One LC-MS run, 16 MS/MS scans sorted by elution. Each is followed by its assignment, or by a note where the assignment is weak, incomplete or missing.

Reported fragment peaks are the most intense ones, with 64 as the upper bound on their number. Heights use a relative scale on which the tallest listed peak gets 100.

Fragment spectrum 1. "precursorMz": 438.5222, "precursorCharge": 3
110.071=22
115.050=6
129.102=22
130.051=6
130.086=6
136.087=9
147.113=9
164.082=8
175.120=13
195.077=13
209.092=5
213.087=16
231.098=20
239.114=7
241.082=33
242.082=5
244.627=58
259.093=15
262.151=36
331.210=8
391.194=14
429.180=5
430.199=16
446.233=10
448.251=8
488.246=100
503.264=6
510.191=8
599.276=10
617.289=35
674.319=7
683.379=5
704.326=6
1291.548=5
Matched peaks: {"imm. H": 110.071, "y1": 175.120, "a2": 239.114, "y3": 331.210, "y4": 446.233, "y5": 503.264, "b5": 510.191, "y7": 617.289, "y8": 674.319}
Call: HEEGGEGGGGDGVR as its M+1 isotope - 0.99
Modifications: none | Cleavages seen: 7 of 13 | Observed mass: 1312.545 Da (M+1 peak)

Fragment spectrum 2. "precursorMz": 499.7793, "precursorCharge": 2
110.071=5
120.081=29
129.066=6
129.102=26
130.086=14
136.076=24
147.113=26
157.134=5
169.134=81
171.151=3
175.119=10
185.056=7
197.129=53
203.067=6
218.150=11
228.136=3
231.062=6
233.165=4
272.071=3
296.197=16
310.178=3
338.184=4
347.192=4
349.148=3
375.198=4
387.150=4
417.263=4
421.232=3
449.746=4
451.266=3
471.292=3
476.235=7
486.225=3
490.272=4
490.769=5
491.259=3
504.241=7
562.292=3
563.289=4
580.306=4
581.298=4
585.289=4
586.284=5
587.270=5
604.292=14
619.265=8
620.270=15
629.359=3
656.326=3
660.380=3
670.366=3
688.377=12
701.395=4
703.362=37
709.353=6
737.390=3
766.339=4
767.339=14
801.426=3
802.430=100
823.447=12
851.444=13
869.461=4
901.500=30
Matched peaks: {"y1-H2O": 129.102, "y1-NH3": 130.086, "y1": 147.113, "a2": 169.134, "b2": 197.129, "y2": 218.150, "int VQ": 228.136, "b3": 296.197, "y3": 347.192, "int QEE": 387.150, "y4": 476.235, "prec-H2O++": 490.769, "y5-H2O": 586.284, "y5-NH3": 587.270, "y5": 604.292, "y6": 703.362, "y7": 802.430, "y8": 901.500}
Call: PVVVQEEAK - 0.99
Modifications: none | Cleavages seen: 8 of 8 | Observed mass: 997.544 Da

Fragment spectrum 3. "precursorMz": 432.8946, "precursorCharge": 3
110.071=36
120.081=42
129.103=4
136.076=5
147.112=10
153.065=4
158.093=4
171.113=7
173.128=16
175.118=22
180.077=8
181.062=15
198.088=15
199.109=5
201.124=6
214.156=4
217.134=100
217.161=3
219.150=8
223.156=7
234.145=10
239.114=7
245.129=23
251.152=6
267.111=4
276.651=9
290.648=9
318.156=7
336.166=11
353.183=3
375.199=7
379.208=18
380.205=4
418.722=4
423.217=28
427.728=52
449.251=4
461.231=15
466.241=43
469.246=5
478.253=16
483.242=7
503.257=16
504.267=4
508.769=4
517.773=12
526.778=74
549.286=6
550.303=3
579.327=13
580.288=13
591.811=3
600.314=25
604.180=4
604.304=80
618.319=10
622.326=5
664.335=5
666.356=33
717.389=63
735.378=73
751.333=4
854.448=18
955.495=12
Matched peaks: {"imm. H": 110.071, "imm. F": 120.081, "y1-NH3": 158.093, "int PT-CO": 171.113, "y1": 175.118, "int PT": 199.109, "a2": 217.134, "int HI-CO": 223.156, "int TH": 239.114, "b2": 245.129, "int HI": 251.152, "b5++": 290.648, "int PTH-H2O": 318.156, "int PTH": 336.166, "y3": 375.199, "y7-H2O++": 418.722, "y7++": 427.728, "int PTHI": 449.251, "y8-H2O++": 469.246, "y8++": 478.253, "y4": 503.257, "y9-H2O++": 517.773, "y9++": 526.778, "b5": 580.288, "y10++": 600.314, "y5": 604.304, "y6": 717.389, "y7": 854.448, "y8": 955.495}
Call: PFPTHITQAER - 0.99
Modifications: none | Cleavages seen: 9 of 10 | Observed mass: 1295.662 Da

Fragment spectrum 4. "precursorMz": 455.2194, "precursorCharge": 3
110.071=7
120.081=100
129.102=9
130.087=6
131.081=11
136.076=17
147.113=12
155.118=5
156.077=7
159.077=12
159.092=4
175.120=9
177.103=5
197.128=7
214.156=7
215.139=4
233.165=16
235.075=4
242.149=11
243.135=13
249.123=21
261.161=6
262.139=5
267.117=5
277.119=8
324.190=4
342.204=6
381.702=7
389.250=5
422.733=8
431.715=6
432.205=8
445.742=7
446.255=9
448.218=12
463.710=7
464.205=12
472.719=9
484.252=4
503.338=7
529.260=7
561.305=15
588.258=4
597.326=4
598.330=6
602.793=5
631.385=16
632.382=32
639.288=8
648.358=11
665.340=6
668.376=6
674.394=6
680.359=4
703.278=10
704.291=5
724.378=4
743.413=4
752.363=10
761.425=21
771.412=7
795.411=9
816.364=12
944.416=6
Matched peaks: {"imm. H": 110.071, "imm. F": 120.081, "a2": 131.081, "b2": 159.077, "y1": 175.120, "y7-H2O++": 463.710, "y7-NH3++": 464.205, "y7++": 472.719, "y8++": 529.260, "y4": 588.258, "y9++": 602.793, "y5-CH4SO": 639.288, "y5": 703.278, "y6": 816.364, "y7": 944.416}
Call: TGFLQIDEHM(ox)R as its M+1 isotope - 0.98
Modifications: oxidation on M10 | Cleavages seen: 7 of 10 | Observed mass: 1362.636 Da (M+1 peak)

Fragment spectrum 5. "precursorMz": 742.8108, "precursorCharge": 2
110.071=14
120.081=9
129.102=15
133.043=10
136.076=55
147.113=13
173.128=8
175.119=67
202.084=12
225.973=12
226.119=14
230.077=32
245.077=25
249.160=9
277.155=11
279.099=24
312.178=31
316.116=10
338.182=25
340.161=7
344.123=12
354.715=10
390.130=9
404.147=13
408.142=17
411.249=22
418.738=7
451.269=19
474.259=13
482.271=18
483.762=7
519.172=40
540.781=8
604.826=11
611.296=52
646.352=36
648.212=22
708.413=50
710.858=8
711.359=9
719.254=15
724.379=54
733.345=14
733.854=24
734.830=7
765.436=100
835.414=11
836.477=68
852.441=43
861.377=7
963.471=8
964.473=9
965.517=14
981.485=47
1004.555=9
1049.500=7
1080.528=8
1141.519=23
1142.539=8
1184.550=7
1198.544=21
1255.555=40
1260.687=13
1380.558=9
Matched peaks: {"imm. C(cam)": 133.043, "imm. Y": 136.076, "y1": 175.119, "a2": 202.084, "b2": 230.077, "y2": 338.182, "b4": 344.123, "y3": 451.269, "y4": 611.296, "y5": 724.379, "y6-NH3": 835.414, "y6": 852.441, "y7-H2O": 963.471, "y7-NH3": 964.473, "y7": 981.485, "y8": 1141.519, "y9": 1198.544, "y10": 1255.555}
Call: NN(deam)GGC(cam)EQLC(cam)LYR - 0.70; N(deam)NGGC(cam)EQLC(cam)LYR - 0.15
Positional isomers that this scan does not fully resolve.
Observed mass: 1483.607 Da

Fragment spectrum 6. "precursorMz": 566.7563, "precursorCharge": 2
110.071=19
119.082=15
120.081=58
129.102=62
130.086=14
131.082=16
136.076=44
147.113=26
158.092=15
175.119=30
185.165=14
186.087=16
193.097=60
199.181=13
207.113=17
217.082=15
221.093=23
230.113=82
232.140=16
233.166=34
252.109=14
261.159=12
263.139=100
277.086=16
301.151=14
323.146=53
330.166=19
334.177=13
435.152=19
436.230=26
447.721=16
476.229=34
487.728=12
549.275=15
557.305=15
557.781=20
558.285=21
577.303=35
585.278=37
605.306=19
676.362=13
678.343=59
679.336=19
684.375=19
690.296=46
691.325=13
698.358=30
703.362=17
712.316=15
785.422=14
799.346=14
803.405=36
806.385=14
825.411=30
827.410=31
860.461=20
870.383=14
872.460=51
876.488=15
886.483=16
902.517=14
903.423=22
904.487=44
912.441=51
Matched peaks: {"imm. H": 110.071, "imm. F": 120.081, "a2": 131.082, "int GGH": 252.109, "y2": 263.139, "int GGHA": 323.146, "y3": 334.177, "b4": 435.152, "y9++": 487.728, "y6": 585.278, "y7": 698.358, "b8": 799.346, "b9-CH4SO": 806.385, "y8": 827.410, "b9": 870.383}
Call: ASM(ox)ELGGHAPF - 0.99
Modifications: oxidation on M3 | Cleavages seen: 6 of 10 | Observed mass: 1131.498 Da

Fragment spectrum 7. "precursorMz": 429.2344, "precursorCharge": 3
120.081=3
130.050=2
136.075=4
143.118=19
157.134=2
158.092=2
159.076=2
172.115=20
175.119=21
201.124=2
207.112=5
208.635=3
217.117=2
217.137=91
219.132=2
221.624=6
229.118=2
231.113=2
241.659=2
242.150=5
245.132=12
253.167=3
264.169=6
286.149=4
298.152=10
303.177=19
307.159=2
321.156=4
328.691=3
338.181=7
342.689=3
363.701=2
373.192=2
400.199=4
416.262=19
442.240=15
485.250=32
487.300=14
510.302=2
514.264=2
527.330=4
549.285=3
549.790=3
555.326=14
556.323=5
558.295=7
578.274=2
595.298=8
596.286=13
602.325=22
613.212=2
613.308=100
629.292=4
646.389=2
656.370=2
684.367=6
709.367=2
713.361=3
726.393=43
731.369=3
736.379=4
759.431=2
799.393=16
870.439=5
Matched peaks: {"a1": 143.118, "y1-NH3": 158.092, "y1": 175.119, "y3++": 208.635, "b3++": 221.624, "y2-NH3": 286.149, "y2": 303.177, "b5++": 342.689, "b6++": 400.199, "y3": 416.262, "b3": 442.240, "y4": 487.300, "int RDLE": 514.264, "a4": 527.330, "y9-H2O++": 549.285, "y9-H2O++ 13C": 549.790, "b4": 555.326, "y9++": 558.295, "y5": 602.325, "a5": 656.370, "b5": 684.367, "y6-H2O": 713.361, "y6": 731.369, "b6": 799.393, "b7": 870.439}
Call: (cam)-IRDLEDALQR - 0.80; IRD(cam)LEDALQR - 0.05
Positional isomers that this scan does not fully resolve.
Observed mass: 1284.681 Da

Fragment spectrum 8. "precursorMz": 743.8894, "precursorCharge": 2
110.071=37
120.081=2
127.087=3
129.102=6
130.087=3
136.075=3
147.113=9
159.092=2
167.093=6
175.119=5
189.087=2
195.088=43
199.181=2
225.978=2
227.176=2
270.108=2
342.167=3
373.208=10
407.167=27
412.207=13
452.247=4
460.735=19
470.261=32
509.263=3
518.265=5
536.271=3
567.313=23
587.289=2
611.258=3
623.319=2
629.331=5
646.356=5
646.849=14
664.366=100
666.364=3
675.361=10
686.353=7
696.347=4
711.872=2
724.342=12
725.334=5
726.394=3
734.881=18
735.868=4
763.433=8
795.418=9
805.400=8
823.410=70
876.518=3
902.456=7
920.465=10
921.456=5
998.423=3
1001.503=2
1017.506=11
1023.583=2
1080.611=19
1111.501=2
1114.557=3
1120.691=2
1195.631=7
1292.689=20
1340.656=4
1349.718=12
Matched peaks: {"imm. H": 110.071, "imm. F": 120.081, "y1-H2O": 129.102, "y1-NH3": 130.087, "y1": 147.113, "a2": 167.093, "b2": 195.088, "int GPN(deam)": 270.108, "y3": 373.208, "b4": 407.167, "b8++": 412.207, "y4-H2O": 452.247, "b9++": 460.735, "y4": 470.261, "b10++": 509.263, "int PPPPE": 518.265, "y5": 567.313, "b6": 611.258, "int PN(deam)GFIV": 629.331, "y6-H2O": 646.356, "y12++": 646.849, "y6": 664.366, "y13++": 675.361, "a7": 696.347, "b7": 724.342, "prec-H2O++": 734.881, "y7": 763.433, "a8": 795.418, "b8-H2O": 805.400, "b8": 823.410, "y8": 876.518, "b9-H2O": 902.456, "b9": 920.465, "b10": 1017.506, "y9": 1023.583, "y10": 1080.611, "b11": 1114.557, "y11": 1195.631, "y12": 1292.689, "b13": 1340.656, "y13": 1349.718}
Call: HGPN(deam)GFIVPPPPEK - 0.99
Modifications: deamidation on N4 | Cleavages seen: 12 of 13 | Observed mass: 1485.764 Da

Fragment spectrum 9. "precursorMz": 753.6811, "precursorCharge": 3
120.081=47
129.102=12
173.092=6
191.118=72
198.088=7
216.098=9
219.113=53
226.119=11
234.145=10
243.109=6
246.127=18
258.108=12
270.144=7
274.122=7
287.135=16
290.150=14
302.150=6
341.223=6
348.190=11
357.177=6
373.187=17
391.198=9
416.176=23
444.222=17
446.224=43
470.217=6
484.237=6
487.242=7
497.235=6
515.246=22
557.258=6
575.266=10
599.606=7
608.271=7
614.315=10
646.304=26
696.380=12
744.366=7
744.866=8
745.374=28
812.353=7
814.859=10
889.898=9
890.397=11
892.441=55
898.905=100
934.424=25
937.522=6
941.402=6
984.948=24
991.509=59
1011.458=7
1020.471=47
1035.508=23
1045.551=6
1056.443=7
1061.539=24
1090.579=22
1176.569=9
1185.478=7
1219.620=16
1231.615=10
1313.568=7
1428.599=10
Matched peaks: {"imm. F": 120.081, "y1-H2O": 129.102, "int AT": 173.092, "a2": 191.118, "b2": 219.113, "int TAP": 270.144, "b3": 290.150, "y3": 348.190, "b4-H2O": 373.187, "b4": 391.198, "b5-H2O": 444.222, "int PATVD": 484.237, "y5": 608.271, "y7": 812.353, "y14++": 814.859, "y16-H2O++": 889.898, "y16-NH3++": 890.397, "y16++": 898.905, "y17++": 934.424, "y8": 941.402, "y18++": 984.948, "y19-H2O++": 1011.458, "y19++": 1020.471, "y10": 1185.478, "y11": 1313.568, "y12": 1428.599}
Call: AFATAPATVDKEDEGFMESNK as its M+1 isotope - 0.99
Modifications: none | Cleavages seen: 12 of 20 | Observed mass: 2258.021 Da (M+1 peak)

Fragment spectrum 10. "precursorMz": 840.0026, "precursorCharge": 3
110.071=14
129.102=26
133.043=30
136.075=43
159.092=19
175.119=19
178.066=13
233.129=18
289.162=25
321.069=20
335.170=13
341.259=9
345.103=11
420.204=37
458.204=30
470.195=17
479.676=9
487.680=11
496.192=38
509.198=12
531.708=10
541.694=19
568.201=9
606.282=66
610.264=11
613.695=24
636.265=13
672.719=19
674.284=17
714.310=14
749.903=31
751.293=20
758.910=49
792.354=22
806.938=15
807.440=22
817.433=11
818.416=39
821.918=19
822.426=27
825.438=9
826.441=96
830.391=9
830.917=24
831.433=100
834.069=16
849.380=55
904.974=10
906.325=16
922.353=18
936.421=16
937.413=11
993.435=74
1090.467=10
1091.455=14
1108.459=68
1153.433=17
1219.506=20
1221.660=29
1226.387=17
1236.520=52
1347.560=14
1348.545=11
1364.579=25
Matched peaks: {"imm. C(cam)": 133.043, "imm. Y": 136.075, "imm. W": 159.092, "y1": 175.119, "y2": 289.162, "b3": 345.103, "y3": 420.204, "b9++": 541.694, "b10-H2O++": 568.201, "y4": 606.282, "b5": 636.265, "y11-NH3++": 674.284, "b6": 751.293, "y5": 792.354, "y6": 849.380, "b8": 922.353, "y7": 936.421, "y8": 993.435, "y9-H2O": 1090.467, "y9": 1108.459, "b10": 1153.433, "y10-NH3": 1219.506, "y10": 1236.520, "y11-NH3": 1347.560, "y11": 1364.579}
Call: DNDKYDGNC(cam)AQQDGSGWWMNR as its M+1 isotope - 0.99
Modifications: carbamidomethylation on C9 | Cleavages seen: 16 of 20 | Observed mass: 2516.986 Da (M+1 peak)

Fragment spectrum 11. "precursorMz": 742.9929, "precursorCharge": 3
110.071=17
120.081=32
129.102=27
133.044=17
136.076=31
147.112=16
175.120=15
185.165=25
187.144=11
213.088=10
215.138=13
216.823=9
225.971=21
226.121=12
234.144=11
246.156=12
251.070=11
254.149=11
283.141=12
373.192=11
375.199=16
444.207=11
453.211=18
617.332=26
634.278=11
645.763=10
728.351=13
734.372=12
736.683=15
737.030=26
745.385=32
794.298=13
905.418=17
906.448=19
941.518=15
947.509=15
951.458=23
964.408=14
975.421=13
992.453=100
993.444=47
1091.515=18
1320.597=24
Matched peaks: {"imm. C(cam)": 133.044, "y1": 175.120, "y2": 246.156, "b3": 373.192, "y3": 375.199, "y7-H2O++": 444.207, "y7++": 453.211, "y5": 617.332, "b5": 634.278, "y6-NH3": 728.351, "y6": 745.385, "b6": 794.298, "y7": 905.418, "b8": 964.408, "y8-NH3": 975.421, "y8": 992.453, "y9": 1091.515, "y12": 1320.597}
Call: QMLC(cam)TC(cam)LGN(deam)GVSC(cam)QELEAR - 0.90
Modifications: carbamidomethylation on C4, carbamidomethylation on C6, deamidation on N9 and carbamidomethylation on C13 | Cleavages seen: 13 of 18 | Observed mass: 2225.957 Da

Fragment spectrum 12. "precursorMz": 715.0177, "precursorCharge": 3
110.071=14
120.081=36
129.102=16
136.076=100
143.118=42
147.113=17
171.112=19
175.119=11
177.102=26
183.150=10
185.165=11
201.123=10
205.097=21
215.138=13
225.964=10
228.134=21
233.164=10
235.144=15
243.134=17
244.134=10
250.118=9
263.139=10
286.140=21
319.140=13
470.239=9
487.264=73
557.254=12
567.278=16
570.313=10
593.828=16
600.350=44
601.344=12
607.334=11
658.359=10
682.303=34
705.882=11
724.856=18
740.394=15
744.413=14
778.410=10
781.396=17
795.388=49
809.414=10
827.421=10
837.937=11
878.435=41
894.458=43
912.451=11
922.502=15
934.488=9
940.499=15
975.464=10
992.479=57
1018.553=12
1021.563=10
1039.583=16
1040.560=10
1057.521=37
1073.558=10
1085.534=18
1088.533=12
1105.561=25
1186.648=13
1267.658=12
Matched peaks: {"imm. F": 120.081, "y1-H2O": 129.102, "imm. Y": 136.076, "y1": 147.113, "a2": 177.102, "b2": 205.097, "b3": 319.140, "int PSAVSD": 557.254, "y4": 567.278, "y5": 682.303, "y6": 795.388, "y7": 894.458, "y16++": 912.451, "y8": 1057.521, "b11": 1085.534, "y10": 1267.658}
Call: GFNPSAVSDPLYVLDYEQK as its M+1 isotope - 0.99
Modifications: none | Cleavages seen: 9 of 18 | Observed mass: 2142.031 Da (M+1 peak)

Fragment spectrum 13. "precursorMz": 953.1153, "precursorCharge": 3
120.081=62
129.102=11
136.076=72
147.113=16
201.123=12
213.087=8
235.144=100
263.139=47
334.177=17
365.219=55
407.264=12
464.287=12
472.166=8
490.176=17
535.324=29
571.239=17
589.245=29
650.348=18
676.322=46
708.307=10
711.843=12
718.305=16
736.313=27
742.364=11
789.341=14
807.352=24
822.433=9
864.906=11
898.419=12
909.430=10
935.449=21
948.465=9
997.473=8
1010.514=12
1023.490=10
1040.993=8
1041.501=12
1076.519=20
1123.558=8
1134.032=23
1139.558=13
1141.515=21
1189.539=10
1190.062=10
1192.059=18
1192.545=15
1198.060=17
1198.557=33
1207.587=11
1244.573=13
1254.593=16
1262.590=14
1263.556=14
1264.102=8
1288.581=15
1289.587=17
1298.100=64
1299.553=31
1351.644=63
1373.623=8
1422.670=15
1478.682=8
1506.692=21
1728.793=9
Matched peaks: nothing assigned
Call: unidentified
Observed mass: 2856.324 Da

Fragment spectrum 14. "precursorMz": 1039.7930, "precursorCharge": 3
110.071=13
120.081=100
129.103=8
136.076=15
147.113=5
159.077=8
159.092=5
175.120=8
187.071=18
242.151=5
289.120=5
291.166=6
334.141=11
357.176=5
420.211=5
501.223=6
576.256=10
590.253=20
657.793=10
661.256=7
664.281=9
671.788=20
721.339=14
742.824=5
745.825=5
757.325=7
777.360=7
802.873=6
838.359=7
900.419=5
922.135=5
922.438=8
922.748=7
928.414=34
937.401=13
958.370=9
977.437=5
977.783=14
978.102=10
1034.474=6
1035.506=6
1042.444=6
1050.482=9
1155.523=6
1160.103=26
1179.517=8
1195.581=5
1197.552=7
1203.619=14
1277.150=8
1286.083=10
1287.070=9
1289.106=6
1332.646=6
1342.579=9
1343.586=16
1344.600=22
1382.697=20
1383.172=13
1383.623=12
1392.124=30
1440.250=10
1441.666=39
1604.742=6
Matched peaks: {"imm. H": 110.071, "imm. F": 120.081, "y1-H2O": 129.103, "imm. Y": 136.076, "y1": 147.113, "a2": 159.077, "b2": 187.071, "y3": 291.166, "b3": 334.141, "y4": 420.211, "y6": 664.281, "y12++": 721.339, "y7": 777.360, "y13++": 802.873, "b15++": 838.359, "y24+++": 928.414, "y8": 937.401, "y25+++": 977.437, "y9": 1050.482, "y10-H2O": 1179.517, "y10": 1197.552, "y22++": 1286.083, "y23++": 1343.586, "y11": 1344.600, "y24-NH3++": 1383.623, "y24++": 1392.124, "y12": 1441.666, "y13": 1604.742}
Call: DAFPN(deam)GGMHNLYGHYPFFLC(cam)LEDESGK as its M+1 isotope - 0.85
Modifications: deamidation on N5 and carbamidomethylation on C20 | Cleavages seen: 15 of 26 | Observed mass: 3116.357 Da (M+1 peak)

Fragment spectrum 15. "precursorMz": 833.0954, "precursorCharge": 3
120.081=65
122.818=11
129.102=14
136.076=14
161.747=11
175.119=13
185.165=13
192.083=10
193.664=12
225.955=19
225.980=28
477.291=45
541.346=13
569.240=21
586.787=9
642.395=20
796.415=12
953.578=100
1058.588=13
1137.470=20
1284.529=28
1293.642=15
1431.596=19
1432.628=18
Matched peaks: {"imm. F": 120.081, "imm. Y": 136.076, "y1": 175.119, "y9++": 477.291, "y5": 541.346, "b9++": 569.240, "y6": 642.395, "y9": 953.578, "b9": 1137.470, "b10": 1284.529, "b11": 1431.596}
Call: AHYIFM(ox)DNEFFLPTLTGVPLR - 0.90
Modifications: oxidation on M6 | Cleavages seen: 7 of 20 | Observed mass: 2496.264 Da

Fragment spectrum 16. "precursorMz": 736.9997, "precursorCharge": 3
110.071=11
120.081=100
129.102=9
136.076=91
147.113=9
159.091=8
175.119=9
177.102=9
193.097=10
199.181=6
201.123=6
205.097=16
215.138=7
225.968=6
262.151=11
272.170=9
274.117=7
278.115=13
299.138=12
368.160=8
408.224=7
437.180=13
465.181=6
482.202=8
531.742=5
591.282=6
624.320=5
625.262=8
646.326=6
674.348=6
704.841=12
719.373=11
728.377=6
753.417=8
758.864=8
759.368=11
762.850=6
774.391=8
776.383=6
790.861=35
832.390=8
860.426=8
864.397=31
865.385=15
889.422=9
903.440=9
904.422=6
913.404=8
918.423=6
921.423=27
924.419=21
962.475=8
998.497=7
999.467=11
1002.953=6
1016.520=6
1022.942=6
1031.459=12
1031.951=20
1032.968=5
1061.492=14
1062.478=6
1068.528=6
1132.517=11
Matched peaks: {"imm. H": 110.071, "imm. F": 120.081, "imm. Y": 136.076, "imm. W": 159.091, "y1": 175.119, "a2": 177.102, "int LS": 201.123, "b2": 205.097, "y2": 262.151, "int YN": 278.115, "b3": 368.160, "b4-NH3": 465.181, "b4": 482.202, "y5": 625.262, "y6-CH4SO": 674.348, "y11++": 704.841, "y13-CH4SO++": 758.864, "y13-CH4SO++ 13C": 759.368, "y13++": 790.861, "y7-CH4SO": 860.426, "y14++": 864.397, "y15-CH4SO++": 889.422, "y15++": 921.423, "y7": 924.419, "y17-CH4SO++": 999.467, "y16++": 1002.953, "y17-NH3++": 1022.942, "y17++": 1031.459, "y8": 1061.492, "y9-CH4SO": 1068.528, "y9": 1132.517}
Call: FGYNFGDYLAHWLSM(ox)ESR - 0.99
Modifications: oxidation on M15 | Cleavages seen: 12 of 17 | Observed mass: 2207.977 Da

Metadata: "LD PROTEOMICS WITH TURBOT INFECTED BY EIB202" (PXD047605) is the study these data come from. Organism of origin: Scophthalmus maximus. The sample: material: liver lipid droplets; time: 48 hours post-injection; treatment: PBS injection (control). Enzyme used for proteolysis: trypsin. Tandem mass spectra were obtained on Q Exactive HF by means of HCD fragmentation.